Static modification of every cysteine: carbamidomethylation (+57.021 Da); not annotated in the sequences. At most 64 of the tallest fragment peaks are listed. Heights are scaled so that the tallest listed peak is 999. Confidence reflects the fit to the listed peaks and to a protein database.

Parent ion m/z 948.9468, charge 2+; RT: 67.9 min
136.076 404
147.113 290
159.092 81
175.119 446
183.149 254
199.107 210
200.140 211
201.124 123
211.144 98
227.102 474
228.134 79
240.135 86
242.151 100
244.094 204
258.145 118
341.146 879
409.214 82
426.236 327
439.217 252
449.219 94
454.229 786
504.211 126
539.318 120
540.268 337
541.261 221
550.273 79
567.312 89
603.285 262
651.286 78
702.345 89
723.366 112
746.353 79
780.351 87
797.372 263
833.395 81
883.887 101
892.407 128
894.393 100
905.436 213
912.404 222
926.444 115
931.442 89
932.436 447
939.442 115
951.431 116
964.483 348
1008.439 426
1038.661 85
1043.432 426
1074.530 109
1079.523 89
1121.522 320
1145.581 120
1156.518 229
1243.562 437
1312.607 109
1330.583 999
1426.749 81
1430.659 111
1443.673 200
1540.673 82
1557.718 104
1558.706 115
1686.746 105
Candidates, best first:
1. IPENISSIMDQETYEK, probability 99%
Molecular formula: C81H129N19O31S | Calculated mass: 1895.8823 Da | Mass error: -1.7 ppm | Matched intensity: 66% | Residues the ladder does not order: Q11-E12, Y14-E15
Assignments: immonium Y at 136.076; y1 at 147.113; a2 at 183.149; int PE-CO at 199.107; int NI-CO at 200.140; int IS at 201.124; b2 at 211.144; int PE at 227.102; int NI at 228.134; int EN at 244.094; y2-H2O at 258.145; int PEN at 341.146; a4 at 426.236; y3 at 439.217; b4 at 454.229; a5 at 539.318; y4 at 540.268; int PENIS at 541.261; b5 at 567.312; y5-H2O at 651.286; b7-H2O at 723.366; y6-NH3 at 780.351; y6 at 797.372; y15-NH3^2+ at 883.887; y15^2+ at 892.407; y7-H2O at 894.393; y7 at 912.404; y8 at 1043.432; y9 at 1156.518; y10 at 1243.562; y11 at 1330.583; y12 at 1443.673; y13-NH3 at 1540.673; y13 at 1557.718; y14 at 1686.746

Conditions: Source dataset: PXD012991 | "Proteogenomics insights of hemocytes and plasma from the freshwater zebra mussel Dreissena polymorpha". The sample is from Dreissena polymorpha. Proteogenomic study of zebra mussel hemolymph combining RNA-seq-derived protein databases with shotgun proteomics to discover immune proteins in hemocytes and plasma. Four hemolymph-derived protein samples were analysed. Enzymatic digestion was performed using trypsin. For these measurements the instrument was Q Exactive.